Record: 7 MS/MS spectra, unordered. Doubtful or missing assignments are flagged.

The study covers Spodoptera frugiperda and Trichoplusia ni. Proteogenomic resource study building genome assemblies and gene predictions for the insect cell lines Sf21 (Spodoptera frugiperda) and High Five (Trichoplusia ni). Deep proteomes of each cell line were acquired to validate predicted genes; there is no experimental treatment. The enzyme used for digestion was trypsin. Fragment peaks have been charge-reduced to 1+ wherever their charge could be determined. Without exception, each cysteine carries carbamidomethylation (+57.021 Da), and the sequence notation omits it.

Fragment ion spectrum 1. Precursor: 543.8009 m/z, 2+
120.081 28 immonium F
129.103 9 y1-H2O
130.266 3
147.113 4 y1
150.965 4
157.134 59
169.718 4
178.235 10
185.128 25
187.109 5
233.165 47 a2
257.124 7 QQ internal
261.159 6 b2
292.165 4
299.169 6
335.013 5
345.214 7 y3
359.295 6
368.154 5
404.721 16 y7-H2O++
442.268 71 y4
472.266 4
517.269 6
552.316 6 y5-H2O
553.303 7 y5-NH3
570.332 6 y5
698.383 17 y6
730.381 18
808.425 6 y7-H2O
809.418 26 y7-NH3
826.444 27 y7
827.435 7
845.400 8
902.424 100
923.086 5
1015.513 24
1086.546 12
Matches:
- FLQQQPPTK - 99%

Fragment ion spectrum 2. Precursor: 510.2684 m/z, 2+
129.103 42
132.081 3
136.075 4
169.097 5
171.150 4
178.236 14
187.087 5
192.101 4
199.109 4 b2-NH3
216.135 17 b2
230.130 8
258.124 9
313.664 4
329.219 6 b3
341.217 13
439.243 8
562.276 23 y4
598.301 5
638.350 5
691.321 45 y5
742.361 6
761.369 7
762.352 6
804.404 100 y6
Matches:
- SKLENLCR - 90%

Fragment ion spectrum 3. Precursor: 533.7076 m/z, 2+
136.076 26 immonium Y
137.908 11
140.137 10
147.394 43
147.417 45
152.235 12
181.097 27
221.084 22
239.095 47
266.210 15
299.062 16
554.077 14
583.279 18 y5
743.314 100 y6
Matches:
- YCCSGYTR - 90%

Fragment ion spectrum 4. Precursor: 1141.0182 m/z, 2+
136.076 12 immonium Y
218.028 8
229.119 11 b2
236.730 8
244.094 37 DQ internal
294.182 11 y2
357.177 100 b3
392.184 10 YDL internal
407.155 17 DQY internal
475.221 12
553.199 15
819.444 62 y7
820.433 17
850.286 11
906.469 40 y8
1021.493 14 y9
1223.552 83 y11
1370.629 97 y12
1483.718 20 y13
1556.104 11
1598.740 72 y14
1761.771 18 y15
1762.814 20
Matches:
- IDQYYDLFSDDSPKNDAFK - 99%

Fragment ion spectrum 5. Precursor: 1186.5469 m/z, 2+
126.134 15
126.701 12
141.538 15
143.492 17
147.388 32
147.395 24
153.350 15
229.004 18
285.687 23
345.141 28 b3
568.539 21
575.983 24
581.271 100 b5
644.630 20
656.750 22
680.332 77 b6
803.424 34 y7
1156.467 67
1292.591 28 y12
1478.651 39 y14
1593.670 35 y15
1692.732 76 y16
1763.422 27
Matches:
- (+42.01)-STNVHVVDGEASESDSEIEIGR - 90%

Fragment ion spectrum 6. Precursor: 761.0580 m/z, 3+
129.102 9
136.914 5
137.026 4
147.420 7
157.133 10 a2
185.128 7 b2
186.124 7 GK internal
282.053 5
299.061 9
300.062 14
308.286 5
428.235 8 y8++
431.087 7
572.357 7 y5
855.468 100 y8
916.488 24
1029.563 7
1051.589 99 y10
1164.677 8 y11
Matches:
- IANCSADAEGKLPVPADNGLLR - 60%

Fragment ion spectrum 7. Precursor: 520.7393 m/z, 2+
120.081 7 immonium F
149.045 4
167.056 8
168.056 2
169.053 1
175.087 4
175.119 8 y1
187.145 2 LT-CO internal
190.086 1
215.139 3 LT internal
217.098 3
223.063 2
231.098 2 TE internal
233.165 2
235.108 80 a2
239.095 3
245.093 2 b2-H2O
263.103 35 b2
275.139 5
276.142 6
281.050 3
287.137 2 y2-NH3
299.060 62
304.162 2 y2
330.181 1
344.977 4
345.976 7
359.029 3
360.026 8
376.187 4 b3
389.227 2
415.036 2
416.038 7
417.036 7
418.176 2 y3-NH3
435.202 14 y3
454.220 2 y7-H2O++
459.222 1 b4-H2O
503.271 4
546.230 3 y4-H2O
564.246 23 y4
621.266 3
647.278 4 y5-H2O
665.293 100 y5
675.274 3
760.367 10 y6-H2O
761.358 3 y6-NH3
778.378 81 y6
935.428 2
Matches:
- DFLTEMER - 99%